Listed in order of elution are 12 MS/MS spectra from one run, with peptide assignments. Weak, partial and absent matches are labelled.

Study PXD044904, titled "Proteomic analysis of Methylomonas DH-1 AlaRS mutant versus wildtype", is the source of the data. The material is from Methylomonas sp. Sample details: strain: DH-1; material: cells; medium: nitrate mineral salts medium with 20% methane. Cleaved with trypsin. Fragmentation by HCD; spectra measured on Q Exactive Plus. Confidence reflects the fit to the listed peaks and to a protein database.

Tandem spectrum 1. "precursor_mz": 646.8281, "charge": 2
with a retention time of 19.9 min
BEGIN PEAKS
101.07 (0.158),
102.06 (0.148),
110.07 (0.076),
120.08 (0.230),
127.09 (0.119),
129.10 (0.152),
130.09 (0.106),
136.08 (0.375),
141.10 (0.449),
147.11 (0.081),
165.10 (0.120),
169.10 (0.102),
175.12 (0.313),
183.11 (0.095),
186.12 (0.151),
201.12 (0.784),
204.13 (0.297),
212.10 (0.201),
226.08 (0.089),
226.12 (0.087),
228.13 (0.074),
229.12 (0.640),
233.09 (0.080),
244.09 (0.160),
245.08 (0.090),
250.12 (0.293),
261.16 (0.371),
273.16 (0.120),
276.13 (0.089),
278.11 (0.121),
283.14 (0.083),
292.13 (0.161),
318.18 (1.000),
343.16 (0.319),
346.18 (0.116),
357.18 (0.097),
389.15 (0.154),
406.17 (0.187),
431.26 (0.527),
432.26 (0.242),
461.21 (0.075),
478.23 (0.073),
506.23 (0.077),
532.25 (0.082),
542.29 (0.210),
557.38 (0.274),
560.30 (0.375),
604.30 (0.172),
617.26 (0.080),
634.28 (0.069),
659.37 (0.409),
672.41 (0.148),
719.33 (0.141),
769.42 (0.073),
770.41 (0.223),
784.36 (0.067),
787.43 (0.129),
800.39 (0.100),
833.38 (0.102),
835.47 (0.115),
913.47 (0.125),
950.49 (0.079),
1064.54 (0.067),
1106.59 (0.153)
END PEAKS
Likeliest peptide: not identified
Neutral mass: 1291.642 Da

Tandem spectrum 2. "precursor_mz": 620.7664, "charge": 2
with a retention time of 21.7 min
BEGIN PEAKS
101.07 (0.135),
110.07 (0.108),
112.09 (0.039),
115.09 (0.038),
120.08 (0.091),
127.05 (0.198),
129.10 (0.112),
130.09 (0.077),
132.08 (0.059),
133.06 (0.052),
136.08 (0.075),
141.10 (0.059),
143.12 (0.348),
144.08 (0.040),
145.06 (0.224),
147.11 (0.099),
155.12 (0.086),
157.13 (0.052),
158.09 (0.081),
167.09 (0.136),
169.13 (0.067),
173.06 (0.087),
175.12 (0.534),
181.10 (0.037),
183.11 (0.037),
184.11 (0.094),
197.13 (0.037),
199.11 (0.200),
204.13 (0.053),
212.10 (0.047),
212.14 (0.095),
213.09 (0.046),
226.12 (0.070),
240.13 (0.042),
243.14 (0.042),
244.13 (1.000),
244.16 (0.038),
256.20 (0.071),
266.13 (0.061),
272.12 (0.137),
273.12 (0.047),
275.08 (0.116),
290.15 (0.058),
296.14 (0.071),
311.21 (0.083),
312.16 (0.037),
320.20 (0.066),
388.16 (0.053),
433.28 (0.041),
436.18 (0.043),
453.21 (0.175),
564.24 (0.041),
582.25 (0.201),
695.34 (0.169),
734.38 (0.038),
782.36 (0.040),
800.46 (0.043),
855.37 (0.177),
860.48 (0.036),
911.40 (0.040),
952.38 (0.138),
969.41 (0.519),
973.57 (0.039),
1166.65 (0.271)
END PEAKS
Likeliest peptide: (+57.02)-DVNC(+57.02)LEYDR 85%; else anything else 15%
Calculated mass: 1239.5190 Da
Precursor mass error: -0.6 ppm
Neutral mass: 1239.518 Da
Stretches of unproven order: none
Peaks accounted for: {"imm R-NH3": 112.09, "imm Y": 136.08, "a1": 145.06, "y1-NH3": 158.09, "b1": 173.06, "y1": 175.12, "a2": 244.13, "b2": 272.12, "y2-NH3": 273.12, "int. NC(+57.02)": 275.08, "y2": 290.15, "int. NC(+57.02)L": 388.16, "y3-NH3": 436.18, "y3": 453.21, "y4-H2O": 564.24, "y4": 582.25, "y5": 695.34, "y6": 855.37, "y7-NH3": 952.38, "y7": 969.41}

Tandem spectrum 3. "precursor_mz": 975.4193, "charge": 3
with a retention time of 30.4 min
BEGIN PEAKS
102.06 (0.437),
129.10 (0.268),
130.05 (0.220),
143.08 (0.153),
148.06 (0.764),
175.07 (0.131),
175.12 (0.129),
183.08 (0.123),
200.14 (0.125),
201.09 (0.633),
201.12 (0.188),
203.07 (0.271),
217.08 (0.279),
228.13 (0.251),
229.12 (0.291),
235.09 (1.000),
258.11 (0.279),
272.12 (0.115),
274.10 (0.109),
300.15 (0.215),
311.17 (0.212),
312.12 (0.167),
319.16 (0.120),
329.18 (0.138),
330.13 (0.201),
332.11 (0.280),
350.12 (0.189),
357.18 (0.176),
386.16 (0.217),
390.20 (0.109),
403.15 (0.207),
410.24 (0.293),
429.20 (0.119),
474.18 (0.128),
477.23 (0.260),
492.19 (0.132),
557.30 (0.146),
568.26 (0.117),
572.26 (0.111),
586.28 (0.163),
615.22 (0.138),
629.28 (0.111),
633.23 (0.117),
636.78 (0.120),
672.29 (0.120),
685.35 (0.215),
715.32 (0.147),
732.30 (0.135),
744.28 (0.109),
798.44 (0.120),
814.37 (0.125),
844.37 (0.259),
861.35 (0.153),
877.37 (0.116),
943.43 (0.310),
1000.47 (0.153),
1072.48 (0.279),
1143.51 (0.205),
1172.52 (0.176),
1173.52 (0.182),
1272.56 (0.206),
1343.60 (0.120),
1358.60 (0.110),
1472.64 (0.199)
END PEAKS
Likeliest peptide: AKGEAEEEVEAEAEVETSDEAEVAADSE with an M+1 precursor 99%
Calculated mass: 2922.2262 Da
Protein: Small ribosomal subunit protein bS6 (rpsF, A0A291IKR7)
Neutral mass: 2923.236 Da (M+1 peak)
Stretches of unproven order: A1-K2, G3-E6, V15-V23
Peaks accounted for: {"imm E": 102.06, "y1-H2O": 130.05, "int. AA": 143.08, "y1": 148.06, "int. SD-CO": 175.07, "int. EA-H2O": 183.08, "b2": 200.14, "int. EA": 201.09, "int. EV-CO": 201.12, "int. SD": 203.07, "y2-H2O": 217.08, "int. EV": 229.12, "y2": 235.09, "int. GEA": 258.11, "int. AEA": 272.12, "int. ADS": 274.10, "int. VEA": 300.15, "int. EAE-H2O": 312.12, "int. EAE": 330.13, "y3-H2O": 332.11, "y3": 350.12, "int. VAAD": 357.18, "y4-H2O": 403.15, "int. EVEA": 429.20, "y5-H2O": 474.18, "y5": 492.19, "b11^2+": 572.26, "b6": 586.28, "b12^2+": 636.78, "b13^2+": 672.29, "b7": 715.32, "b8": 844.37, "b9": 943.43, "b10": 1072.48, "b11": 1143.51, "b12": 1272.56, "b13": 1343.60, "b14": 1472.64}

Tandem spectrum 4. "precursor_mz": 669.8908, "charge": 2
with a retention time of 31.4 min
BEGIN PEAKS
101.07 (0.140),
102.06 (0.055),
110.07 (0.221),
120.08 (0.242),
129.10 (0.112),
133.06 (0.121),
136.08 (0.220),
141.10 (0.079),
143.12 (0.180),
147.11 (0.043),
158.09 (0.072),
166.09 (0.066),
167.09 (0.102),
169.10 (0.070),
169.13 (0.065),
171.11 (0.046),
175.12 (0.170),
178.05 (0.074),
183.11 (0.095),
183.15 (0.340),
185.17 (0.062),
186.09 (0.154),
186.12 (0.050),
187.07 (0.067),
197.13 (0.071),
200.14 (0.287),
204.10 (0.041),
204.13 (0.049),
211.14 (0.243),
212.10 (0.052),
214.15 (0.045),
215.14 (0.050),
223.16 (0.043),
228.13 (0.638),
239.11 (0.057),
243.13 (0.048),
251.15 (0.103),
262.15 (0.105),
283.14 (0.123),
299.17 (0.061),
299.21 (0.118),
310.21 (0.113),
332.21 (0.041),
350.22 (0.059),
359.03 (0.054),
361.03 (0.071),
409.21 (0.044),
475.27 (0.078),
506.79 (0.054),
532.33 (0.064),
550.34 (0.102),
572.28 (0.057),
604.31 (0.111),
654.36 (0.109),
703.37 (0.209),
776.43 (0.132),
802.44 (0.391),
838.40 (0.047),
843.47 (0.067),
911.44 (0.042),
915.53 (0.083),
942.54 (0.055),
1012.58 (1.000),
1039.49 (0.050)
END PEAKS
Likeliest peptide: GGLVPIVVEQTAR 99%
Calculated mass: 1337.7667 Da
Precursor mass error: +0.3 ppm
Neutral mass: 1337.767 Da
Specificity: one end was not made by the enzyme
Stretches of unproven order: G1-L3, E9-A12
Peaks accounted for: {"imm Q": 101.07, "imm E": 102.06, "y1-NH3": 158.09, "y1": 175.12, "a3": 200.14, "b3": 228.13, "int. LVP": 310.21, "y9^2+": 506.79, "y5": 604.31, "y6": 703.37, "y7": 802.44, "y8": 915.53, "y9": 1012.58}

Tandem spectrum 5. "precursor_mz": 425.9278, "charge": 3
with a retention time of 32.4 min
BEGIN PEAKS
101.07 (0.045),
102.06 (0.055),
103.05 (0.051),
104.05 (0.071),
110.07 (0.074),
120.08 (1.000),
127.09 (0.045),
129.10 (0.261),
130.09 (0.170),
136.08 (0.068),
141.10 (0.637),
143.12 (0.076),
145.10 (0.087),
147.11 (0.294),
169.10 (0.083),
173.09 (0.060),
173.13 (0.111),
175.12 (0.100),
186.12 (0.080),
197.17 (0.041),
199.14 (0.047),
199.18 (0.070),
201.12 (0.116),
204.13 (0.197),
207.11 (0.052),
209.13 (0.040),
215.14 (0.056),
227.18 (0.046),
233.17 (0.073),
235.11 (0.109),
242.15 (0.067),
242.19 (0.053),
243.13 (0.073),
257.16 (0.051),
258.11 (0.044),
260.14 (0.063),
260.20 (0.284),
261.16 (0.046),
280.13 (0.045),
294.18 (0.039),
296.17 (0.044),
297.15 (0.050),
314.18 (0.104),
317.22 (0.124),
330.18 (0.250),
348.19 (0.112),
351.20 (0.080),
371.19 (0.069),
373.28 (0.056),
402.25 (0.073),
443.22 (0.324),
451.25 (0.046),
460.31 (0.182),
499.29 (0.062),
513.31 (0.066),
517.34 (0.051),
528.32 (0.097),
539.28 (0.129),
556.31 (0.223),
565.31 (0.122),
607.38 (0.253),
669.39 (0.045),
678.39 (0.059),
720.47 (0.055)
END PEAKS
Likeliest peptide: (+57.02)-KQELIFSILK 75%; else anything else 25%
Neutral mass: 1274.762 Da
Peaks accounted for: {"imm Q": 101.07, "imm E": 102.06, "imm F": 120.08, "y1-H2O": 129.10, "y1-NH3": 130.09, "y1": 147.11, "int. SI-CO": 173.13, "b1": 186.12, "int. LI-CO": 199.18, "int. SI": 201.12, "int. FS-CO": 207.11, "int. EL-CO": 215.14, "int. LI": 227.18, "int. IF-CO": 233.17, "int. FS": 235.11, "y2-H2O": 242.19, "int. EL": 243.13, "int. QE": 258.11, "y2": 260.20, "int. IF": 261.16, "b2-H2O": 296.17, "b2-NH3": 297.15, "b2": 314.18, "int. IFS-H2O": 330.18, "int. IFS": 348.19, "int. QEL": 371.19, "y3": 373.28, "b3": 443.22, "y4": 460.31, "a4": 528.32, "b4-NH3": 539.28, "b4": 556.31, "y5": 607.38, "b5": 669.39, "y6": 720.47}

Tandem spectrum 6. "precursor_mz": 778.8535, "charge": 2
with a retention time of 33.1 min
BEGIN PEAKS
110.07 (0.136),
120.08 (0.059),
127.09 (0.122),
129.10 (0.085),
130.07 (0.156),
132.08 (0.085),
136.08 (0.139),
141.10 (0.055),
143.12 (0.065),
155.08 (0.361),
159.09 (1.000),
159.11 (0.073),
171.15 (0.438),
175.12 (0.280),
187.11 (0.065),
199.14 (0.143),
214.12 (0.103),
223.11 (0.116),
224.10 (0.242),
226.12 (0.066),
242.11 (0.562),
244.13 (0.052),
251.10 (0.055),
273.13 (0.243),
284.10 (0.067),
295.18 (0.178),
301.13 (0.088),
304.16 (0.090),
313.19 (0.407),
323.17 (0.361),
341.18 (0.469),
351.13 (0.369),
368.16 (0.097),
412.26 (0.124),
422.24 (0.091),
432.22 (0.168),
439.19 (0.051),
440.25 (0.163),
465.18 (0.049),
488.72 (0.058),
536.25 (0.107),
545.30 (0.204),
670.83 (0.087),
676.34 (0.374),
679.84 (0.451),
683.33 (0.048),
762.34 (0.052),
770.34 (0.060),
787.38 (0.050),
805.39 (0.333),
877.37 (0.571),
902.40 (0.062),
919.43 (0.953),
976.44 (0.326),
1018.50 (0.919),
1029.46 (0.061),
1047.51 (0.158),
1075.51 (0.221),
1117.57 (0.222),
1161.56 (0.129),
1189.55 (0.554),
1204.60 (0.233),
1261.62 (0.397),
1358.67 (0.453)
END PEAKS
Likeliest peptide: SYERPEDVVNWY 99%
Calculated mass: 1555.6943 Da
Precursor mass error: -1.2 ppm
Neutral mass: 1555.692 Da
Specificity: one end was not made by the enzyme
Stretches of unproven order: S1-Y2, E3-R4, P5-E6, W11-Y12
Peaks accounted for: {"imm Y": 136.08, "imm W": 159.09, "a2": 223.11, "b2": 251.10, "int. VVN": 313.19, "y2": 368.16, "y3-NH3": 465.18, "b8^2+": 488.72, "b4": 536.25, "b6": 762.34, "precursor-NH3^2+": 770.34, "b7": 877.37, "b8": 976.44, "a9": 1047.51, "b9": 1075.51, "a10": 1161.56, "b10": 1189.55}

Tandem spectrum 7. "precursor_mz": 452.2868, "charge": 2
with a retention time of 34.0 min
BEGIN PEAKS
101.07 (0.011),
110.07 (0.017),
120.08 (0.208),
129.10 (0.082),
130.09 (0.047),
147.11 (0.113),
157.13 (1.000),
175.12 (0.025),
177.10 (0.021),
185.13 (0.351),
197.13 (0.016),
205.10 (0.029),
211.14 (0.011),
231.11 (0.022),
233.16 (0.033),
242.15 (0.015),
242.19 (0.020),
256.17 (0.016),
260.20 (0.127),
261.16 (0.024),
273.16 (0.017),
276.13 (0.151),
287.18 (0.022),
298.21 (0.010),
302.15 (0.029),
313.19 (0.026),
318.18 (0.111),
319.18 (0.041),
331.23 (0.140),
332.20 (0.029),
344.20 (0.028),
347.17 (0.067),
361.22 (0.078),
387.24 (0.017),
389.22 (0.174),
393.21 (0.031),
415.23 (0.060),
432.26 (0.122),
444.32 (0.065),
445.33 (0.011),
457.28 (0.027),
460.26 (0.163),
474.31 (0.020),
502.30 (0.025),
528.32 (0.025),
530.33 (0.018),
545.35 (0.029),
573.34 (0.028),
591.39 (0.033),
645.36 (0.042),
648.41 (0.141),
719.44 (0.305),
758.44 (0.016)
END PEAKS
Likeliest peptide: (+57.02)-FAALLAIK 90%
Calculated mass: 902.5589 Da
Precursor mass error: +0.1 ppm
Neutral mass: 902.559 Da
Stretches of unproven order: none
Peaks accounted for: {"imm F": 120.08, "y1-H2O": 129.10, "y1-NH3": 130.09, "y1": 147.11, "a1": 177.10, "b1": 205.10, "y2-H2O": 242.19, "int. AAL": 256.17, "y2": 260.20, "b2": 276.13, "int. ALL": 298.21, "a3": 319.18, "y3": 331.23, "b3": 347.17, "a4": 432.26, "y4": 444.32, "b4": 460.26, "a5": 545.35, "b5": 573.34}

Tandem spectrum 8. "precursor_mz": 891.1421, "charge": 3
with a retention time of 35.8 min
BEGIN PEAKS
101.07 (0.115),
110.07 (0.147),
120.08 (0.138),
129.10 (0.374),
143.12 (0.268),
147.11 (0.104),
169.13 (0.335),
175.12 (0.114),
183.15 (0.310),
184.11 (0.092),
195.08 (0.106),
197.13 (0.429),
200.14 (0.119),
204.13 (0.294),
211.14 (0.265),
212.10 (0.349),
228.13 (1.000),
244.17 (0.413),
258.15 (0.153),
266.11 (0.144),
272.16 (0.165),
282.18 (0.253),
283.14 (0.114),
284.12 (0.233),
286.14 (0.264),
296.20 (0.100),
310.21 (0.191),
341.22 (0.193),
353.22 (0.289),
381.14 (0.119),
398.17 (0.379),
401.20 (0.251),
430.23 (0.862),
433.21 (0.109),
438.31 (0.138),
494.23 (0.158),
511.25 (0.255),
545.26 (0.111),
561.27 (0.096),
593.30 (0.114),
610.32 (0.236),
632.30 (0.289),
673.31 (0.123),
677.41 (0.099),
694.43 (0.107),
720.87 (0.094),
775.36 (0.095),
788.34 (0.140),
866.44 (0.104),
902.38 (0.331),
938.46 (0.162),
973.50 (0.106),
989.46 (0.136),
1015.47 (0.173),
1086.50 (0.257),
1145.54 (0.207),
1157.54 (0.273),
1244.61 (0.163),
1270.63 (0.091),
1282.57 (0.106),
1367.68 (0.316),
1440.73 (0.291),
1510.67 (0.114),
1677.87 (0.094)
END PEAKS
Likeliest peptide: NPADLVQQKPVLPLAAINDQDPEGK with an M+1 precursor 99%
Calculated mass: 2669.4024 Da
Neutral mass: 2670.404 Da (M+1 peak)
Stretches of unproven order: N1-P2, K9-L12, P22-E23
Peaks accounted for: {"imm Q": 101.07, "y1-H2O": 129.10, "y1": 147.11, "a2": 184.11, "b2-NH3": 195.08, "y2": 204.13, "b2": 212.10, "b3-NH3": 266.11, "int. PLA": 282.18, "b3": 283.14, "int. PAD": 284.12, "int. PVL": 310.21, "int. LVQ": 341.22, "int. PLAA": 353.22, "b4-NH3": 381.14, "b4": 398.17, "y4": 430.23, "int. KPVL": 438.31, "b5-NH3": 494.23, "b5": 511.25, "y5": 545.26, "b6-NH3": 593.30, "b6": 610.32, "y6": 673.31, "y7": 788.34, "b8": 866.44, "y8": 902.38, "y9": 1015.47, "y10": 1086.50, "y11": 1157.54, "y12": 1270.63, "y13": 1367.68}

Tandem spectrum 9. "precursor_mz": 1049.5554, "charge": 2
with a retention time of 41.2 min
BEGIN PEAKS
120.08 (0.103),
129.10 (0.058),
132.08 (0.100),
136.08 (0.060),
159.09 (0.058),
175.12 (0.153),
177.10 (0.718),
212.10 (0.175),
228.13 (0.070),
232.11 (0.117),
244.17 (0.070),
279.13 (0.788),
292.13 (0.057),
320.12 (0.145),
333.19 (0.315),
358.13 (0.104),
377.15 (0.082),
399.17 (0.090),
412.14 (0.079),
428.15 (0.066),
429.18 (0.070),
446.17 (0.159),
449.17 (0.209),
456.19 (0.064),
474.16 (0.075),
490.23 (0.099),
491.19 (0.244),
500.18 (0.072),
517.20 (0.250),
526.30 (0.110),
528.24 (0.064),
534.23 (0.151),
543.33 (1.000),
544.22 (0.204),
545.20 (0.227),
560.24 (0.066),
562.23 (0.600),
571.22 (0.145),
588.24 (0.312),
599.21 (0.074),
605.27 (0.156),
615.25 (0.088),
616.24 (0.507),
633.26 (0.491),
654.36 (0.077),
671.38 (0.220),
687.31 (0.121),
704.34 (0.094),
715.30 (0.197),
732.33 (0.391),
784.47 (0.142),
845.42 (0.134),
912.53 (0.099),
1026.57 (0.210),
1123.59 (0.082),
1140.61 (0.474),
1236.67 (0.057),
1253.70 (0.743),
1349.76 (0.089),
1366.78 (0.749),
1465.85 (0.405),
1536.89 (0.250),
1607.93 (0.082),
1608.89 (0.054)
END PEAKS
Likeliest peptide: FD(+57.02)GNAAVILNNQLQPIGTR 45%; else (+57.02)-FDGNAAVILNNQLQPIGTR 10%; else anything else 45%
Neutral mass: 2097.096 Da
Peaks accounted for (first sequence): {"imm F": 120.08, "y1": 175.12, "int. LN": 228.13, "a2": 292.13, "b2": 320.12, "y3": 333.19, "b3": 377.15, "b4-NH3": 474.16, "b4": 491.19, "y5-NH3": 526.30, "a5": 534.23, "y5": 543.33, "b5-H2O": 544.22, "b5-NH3": 545.20, "b5": 562.23, "a6": 605.27, "b6-H2O": 615.25, "b6-NH3": 616.24, "b6": 633.26, "y6-NH3": 654.36, "y6": 671.38, "a7": 704.34, "b7-NH3": 715.30, "b7": 732.33, "y7": 784.47, "b8": 845.42, "y8": 912.53, "y9": 1026.57, "y10-NH3": 1123.59, "y10": 1140.61, "y11-NH3": 1236.67, "y11": 1253.70, "y12-NH3": 1349.76, "y12": 1366.78, "y13": 1465.85, "y14": 1536.89, "y15": 1607.93}

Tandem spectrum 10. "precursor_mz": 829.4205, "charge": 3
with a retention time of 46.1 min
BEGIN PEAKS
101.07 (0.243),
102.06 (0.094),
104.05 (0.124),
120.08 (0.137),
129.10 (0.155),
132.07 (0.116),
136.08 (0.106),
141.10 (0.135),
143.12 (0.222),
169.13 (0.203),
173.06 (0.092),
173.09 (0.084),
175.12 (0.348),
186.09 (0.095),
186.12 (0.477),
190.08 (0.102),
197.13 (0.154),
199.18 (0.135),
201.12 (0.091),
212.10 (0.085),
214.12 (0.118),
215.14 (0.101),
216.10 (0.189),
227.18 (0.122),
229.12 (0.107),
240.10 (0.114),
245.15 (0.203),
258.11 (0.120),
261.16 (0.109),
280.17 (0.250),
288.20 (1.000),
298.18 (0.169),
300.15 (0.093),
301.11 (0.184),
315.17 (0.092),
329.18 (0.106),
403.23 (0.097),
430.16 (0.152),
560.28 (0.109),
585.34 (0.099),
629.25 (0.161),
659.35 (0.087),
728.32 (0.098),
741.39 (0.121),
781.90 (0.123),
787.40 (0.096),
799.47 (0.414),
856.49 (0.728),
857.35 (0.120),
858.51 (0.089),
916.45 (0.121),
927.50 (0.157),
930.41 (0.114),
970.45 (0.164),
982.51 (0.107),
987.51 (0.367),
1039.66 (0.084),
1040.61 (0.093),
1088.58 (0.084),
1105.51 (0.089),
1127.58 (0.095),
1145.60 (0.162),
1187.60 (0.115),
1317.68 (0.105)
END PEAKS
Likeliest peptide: DGQEQAVELPVTAGTMGPSVIDIR with an M+3 precursor 99%
Calculated mass: 2482.2374 Da
Protein: Citrate synthase (gltA, A0A291IP47)
Neutral mass: 2485.240 Da (M+3 peak)
Stretches of unproven order: D1-G2, Q5-A6, E8-L9, P10-V11, T12-A13, T15-M16, P18-I21
Peaks accounted for: {"imm Q": 101.07, "imm E": 102.06, "imm M": 104.05, "b2": 173.06, "y1": 175.12, "int. PVT-H2O": 280.17, "y2": 288.20, "int. PVT": 298.18, "int. AVE": 300.15, "b3": 301.11, "int. VTAG": 329.18, "y3": 403.23, "b4": 430.16, "b6": 629.25, "y13^2+": 659.35, "b7": 728.32, "y7": 799.47, "y8": 856.49, "b9": 970.45, "y10": 1088.58, "y11-H2O": 1127.58, "y11": 1145.60, "y13": 1317.68}

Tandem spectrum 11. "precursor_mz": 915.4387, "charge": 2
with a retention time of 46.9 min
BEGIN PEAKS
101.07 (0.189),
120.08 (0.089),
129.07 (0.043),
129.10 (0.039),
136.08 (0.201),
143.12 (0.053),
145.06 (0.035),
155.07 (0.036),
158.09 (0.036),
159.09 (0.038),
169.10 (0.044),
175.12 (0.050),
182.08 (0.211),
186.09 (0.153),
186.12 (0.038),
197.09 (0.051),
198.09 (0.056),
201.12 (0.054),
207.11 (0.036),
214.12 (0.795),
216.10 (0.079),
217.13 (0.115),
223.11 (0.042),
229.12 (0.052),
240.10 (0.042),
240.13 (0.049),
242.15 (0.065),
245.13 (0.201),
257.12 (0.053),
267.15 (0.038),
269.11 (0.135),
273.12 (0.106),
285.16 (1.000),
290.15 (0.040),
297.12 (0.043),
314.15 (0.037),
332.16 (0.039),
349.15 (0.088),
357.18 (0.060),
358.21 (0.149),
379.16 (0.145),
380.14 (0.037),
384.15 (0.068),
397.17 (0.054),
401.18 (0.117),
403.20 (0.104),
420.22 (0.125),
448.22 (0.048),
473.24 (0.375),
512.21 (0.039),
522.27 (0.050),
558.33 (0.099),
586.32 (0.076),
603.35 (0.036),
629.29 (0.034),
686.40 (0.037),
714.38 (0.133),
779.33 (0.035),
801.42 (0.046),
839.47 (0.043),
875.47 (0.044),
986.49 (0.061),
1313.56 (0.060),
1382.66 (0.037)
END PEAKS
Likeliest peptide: VNAYPFLDLQSGQQSY 90%
Calculated mass: 1828.8632 Da
Precursor mass error: -0.2 ppm
Neutral mass: 1828.863 Da
Specificity: one end was not made by the enzyme
Stretches of unproven order: V1-N2, P5-Q13
Peaks accounted for: {"imm Q": 101.07, "imm F": 120.08, "imm Y": 136.08, "int. SG": 145.06, "int. NA-CO": 158.09, "y1": 182.08, "int. NA": 186.09, "a2": 186.12, "b2-NH3": 197.09, "int. QS-H2O": 198.09, "int. LD-CO": 201.12, "b2": 214.12, "int. QS": 216.10, "int. PF-CO": 217.13, "int. LD": 229.12, "int. LQ": 242.15, "int. PF": 245.13, "int. QQ": 257.12, "b3-H2O": 267.15, "y2": 269.11, "int. QSG": 273.12, "b3": 285.16, "int. GQQ": 314.15, "int. AYP": 332.16, "int. NAY": 349.15, "int. DLQ": 357.18, "int. PFL": 358.21, "y3-H2O": 379.16, "y3-NH3": 380.14, "y3": 397.17, "int. QSGQ": 401.18, "a4": 420.22, "b4": 448.22, "int. PFLD": 473.24, "int. PFLDL": 586.32, "int. PFLDLQ": 714.38, "y7-H2O": 779.33, "y12": 1382.66}

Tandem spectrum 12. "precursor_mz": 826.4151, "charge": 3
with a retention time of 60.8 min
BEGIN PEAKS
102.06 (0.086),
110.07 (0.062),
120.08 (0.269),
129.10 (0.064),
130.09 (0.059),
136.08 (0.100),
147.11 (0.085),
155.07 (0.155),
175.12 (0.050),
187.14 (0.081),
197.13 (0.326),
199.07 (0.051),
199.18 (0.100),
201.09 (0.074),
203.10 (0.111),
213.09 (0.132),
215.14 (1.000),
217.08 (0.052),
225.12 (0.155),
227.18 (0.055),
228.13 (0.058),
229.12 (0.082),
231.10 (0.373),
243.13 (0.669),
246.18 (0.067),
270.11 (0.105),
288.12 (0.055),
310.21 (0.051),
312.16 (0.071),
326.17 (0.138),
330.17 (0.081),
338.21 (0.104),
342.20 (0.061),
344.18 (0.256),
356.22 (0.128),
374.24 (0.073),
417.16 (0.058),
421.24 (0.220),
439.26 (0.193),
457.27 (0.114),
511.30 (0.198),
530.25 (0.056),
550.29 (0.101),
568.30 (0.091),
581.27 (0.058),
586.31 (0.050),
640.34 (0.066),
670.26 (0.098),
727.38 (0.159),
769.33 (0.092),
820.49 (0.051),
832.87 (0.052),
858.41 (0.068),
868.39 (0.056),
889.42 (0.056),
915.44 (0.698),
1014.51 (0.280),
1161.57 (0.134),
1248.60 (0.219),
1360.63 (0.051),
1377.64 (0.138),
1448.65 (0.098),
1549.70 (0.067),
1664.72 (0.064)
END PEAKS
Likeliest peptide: ELLTEILDTAESFVGMSEHQVK with an M+1 precursor 99%
Calculated mass: 2475.2203 Da
Protein: Aspartate carbamoyltransferase (pyrB, A0A177ND04)
Neutral mass: 2476.223 Da (M+1 peak)
Stretches of unproven order: E1-L2, T9-A10
Peaks accounted for: {"a1": 102.06, "imm H": 110.07, "imm F": 120.08, "y1-H2O": 129.10, "y1-NH3": 130.09, "y1": 147.11, "int. DT-H2O": 199.07, "int. LL-CO": 199.18, "int. AE": 201.09, "int. TE-CO": 203.10, "int. TE-H2O": 213.09, "a2": 215.14, "int. DT": 217.08, "b2-H2O": 225.12, "int. LL": 227.18, "int. QV": 228.13, "int. LD": 229.12, "int. TE": 231.10, "b2": 243.13, "y2": 246.18, "int. DTA-H2O": 270.11, "int. DTA": 288.12, "y5-NH3^2+": 312.16, "int. LTE-H2O": 326.17, "int. LDT": 330.17, "b3-H2O": 338.21, "int. ILD": 342.20, "int. LTE": 344.18, "b3": 356.22, "y3": 374.24, "int. DTAE": 417.16, "b4-H2O": 439.26, "b4": 457.27, "y4": 511.30, "b5-H2O": 568.30, "b5": 586.31, "y5": 640.34, "y6": 727.38, "y15^2+": 832.87, "y7": 858.41, "y16^2+": 889.42, "y8": 915.44, "y9": 1014.51, "y10": 1161.57, "y11": 1248.60, "y12-NH3": 1360.63, "y12": 1377.64, "y14": 1549.70}